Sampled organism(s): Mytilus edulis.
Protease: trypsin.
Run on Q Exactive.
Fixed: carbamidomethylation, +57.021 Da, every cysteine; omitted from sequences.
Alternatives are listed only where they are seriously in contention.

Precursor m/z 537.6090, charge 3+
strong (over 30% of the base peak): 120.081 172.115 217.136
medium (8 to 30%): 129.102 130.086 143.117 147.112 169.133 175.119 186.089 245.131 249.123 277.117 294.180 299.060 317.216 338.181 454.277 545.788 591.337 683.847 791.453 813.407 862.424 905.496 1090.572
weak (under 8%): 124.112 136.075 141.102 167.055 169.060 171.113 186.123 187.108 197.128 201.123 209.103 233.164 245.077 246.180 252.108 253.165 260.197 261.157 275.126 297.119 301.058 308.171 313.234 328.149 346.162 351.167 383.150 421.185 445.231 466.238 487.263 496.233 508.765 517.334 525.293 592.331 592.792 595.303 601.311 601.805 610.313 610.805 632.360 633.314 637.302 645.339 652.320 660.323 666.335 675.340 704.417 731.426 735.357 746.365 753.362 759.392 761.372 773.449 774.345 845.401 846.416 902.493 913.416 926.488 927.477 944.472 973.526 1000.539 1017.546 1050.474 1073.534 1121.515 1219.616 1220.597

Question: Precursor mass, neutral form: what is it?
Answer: The neutral mass is 1609.805 Da, from (m/z − 1.00728) × 3.

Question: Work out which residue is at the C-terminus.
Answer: That is lysine (K).

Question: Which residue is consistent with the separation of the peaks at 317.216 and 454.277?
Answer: The gap comes to 137.061. The residue that fits is histidine (H), residue mass 137.059.

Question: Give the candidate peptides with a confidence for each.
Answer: MIFEGQNSIHHAVK
How sure: near certain, 99%

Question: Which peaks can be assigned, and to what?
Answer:
147.112,y1
246.180,y2
317.216,y3
454.277,y4
591.337,y5
704.417,y6
791.453,y7
905.496,y8
1090.572,y10
545.788,y10²⁺
1219.616,y11
610.313,y11²⁺
683.847,y12²⁺
245.131,b2
129.102,y1-H2O
130.086,y1-NH3
773.449,y7-H2O
508.765,y9-NH3²⁺
1073.534,y10-NH3
601.311,y11-H2O²⁺
601.805,y11-NH3²⁺
675.340,y12-NH3²⁺
217.136,a2
143.117,internal AV-CO
171.113,internal AV
186.089,internal GQ
201.123,internal SI
209.103,internal HA
233.164,internal IF-CO
249.123,internal FE-CO
261.157,internal IF
275.126,internal HH
277.117,internal FE
308.171,internal HAV
338.181,internal SIH
346.162,internal HHA
445.231,internal HHAV
120.081,imm. F

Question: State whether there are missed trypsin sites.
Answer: None were missed.